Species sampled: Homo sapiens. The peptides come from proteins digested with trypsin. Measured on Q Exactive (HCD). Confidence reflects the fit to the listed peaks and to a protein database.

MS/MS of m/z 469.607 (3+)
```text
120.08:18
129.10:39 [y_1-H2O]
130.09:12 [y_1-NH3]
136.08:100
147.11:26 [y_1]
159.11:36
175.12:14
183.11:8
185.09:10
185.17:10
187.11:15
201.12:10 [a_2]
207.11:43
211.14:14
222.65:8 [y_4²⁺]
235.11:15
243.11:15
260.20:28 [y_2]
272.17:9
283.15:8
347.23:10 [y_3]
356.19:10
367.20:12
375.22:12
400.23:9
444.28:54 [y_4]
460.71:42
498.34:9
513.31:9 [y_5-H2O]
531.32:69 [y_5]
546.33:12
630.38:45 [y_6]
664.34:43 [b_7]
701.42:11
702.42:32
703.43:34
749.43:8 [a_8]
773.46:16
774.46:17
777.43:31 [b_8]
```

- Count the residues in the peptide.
  Number of residues: 14.

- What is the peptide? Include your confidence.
  LN(deam)HVAAGLVSPSLK (probable, 90%)

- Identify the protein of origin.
  Serine/arginine-rich splicing factor 11 (SRSF11, Q05519), residues 198 to 211.